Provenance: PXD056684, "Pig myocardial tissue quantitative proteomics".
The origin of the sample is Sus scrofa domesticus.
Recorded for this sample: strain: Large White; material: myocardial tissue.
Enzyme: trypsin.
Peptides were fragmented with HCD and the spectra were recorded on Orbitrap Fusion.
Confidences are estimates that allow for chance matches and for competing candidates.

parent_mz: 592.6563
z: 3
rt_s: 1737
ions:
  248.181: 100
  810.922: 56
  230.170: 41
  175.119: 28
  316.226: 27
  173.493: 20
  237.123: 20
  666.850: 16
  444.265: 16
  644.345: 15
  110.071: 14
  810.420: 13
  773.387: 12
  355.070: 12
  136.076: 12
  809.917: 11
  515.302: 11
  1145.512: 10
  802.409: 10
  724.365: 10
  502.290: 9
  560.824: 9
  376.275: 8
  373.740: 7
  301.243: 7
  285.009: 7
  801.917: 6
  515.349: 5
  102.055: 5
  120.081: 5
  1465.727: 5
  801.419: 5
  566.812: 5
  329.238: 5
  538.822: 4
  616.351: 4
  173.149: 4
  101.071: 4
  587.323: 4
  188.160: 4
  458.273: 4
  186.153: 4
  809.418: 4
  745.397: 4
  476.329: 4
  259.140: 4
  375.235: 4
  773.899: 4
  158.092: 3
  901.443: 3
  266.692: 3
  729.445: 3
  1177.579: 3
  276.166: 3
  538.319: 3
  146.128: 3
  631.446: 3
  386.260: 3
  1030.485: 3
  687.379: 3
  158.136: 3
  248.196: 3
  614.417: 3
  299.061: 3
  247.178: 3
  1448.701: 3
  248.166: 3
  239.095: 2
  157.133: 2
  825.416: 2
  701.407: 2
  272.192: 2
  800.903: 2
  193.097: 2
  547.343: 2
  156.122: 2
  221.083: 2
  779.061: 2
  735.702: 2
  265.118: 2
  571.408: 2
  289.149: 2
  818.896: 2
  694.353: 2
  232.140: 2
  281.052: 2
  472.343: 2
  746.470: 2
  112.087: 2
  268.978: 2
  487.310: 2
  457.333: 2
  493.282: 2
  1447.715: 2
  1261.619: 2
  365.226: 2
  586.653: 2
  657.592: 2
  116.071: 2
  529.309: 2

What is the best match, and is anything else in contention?
[+229.1629]-VDAEEQEDVK[+229.1629]R, probability 99%

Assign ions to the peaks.
immonium Q (101.071), immonium E (102.055), immonium R-NH3 (112.087), y_1-NH3+ (158.092), y_1+ (175.119), cleaved tag (230.170), y_2++ (266.692), a_1+ (301.243), y_3++ (316.226), b_1+ (329.238), y_4-NH3++ (365.226), y_4++ (373.740), b_2+ (444.265), a_3+ (487.310), y_6-H2O++ (493.282), y_6++ (502.290), b_3+ (515.302), y_2-NH3+ (515.349), y_7++ (566.812), precursor-H2O+++ (586.653), y_3-NH3+ (614.417), a_4+ (616.351), y_3+ (631.446), b_4+ (644.345), y_9++ (666.850), int(EDVK[+229.1629]) (701.407), y_10++ (724.365), y_4-NH3+ (729.445), a_5+ (745.397), y_4+ (746.470), b_5+ (773.387), b_10++ (801.419), b_10++ isotope (801.917), b_6+ (901.443), b_7+ (1030.485), b_8+ (1145.512), y_10+ (1447.715)

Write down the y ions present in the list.
y1, y2, y3, y4, y6, y7, y9 and y10.

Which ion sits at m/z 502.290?
The annotation at m/z 502.290 is y_6++, which stands for the last 6 residues (QEDVKR), charge 2+.

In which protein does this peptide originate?
ATP synthase peripheral stalk subunit d, mitochondrial (ATP5PD, A0A8D0MU98), residues 100 to 110.